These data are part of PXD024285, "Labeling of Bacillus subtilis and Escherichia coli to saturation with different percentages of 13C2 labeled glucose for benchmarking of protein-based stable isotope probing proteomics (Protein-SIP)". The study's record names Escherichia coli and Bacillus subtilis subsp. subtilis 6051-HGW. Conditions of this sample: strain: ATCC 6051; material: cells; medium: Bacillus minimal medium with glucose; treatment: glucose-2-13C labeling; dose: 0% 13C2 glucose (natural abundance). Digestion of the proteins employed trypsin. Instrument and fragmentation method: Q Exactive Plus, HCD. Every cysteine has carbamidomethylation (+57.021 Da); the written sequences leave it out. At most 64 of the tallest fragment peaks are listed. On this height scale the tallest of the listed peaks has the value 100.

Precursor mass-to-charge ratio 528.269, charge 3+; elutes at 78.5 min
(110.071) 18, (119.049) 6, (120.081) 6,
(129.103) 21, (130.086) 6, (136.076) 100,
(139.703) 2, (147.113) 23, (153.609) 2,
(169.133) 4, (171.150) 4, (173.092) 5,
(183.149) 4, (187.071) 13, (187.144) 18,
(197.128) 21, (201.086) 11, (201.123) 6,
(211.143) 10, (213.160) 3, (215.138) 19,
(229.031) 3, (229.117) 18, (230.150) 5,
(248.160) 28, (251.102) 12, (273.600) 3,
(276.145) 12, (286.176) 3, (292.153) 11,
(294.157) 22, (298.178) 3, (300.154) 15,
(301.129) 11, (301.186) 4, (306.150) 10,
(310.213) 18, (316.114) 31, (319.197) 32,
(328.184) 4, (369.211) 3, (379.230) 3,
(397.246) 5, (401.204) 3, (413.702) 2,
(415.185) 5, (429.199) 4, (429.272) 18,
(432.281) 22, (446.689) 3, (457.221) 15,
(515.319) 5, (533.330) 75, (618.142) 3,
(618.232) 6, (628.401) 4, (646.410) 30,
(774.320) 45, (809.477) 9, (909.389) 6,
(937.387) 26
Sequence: GVHYAMDYLTLATK [near certain]
PTMs: none
Matched intensity: 70%
Cleavages seen: 9 of 13
Protein match: Glutamate synthase [NADPH] small chain (gltB, O34399)
Taxon: Bacillus subtilis
Precursor neutral mass: 1581.785 Da
Annotation:
ion	m/z
immonium H	110.071
a2	129.103
y1-NH3	130.086
immonium Y	136.076
y1	147.113
int AT	173.092
int LT-CO	187.144
int LT-H2O	197.128
int LT	215.138
y2-H2O	230.150
y2	248.160
b3-H2O	276.145
int TLA	286.176
b3	294.157
int HY	301.129
y3-H2O	301.186
y3	319.197
y4	432.281
b4	457.221
y5-H2O	515.319
y5	533.330
y6-H2O	628.401
y6	646.410
b7	774.320
y7	809.477
a8	909.389
b8	937.387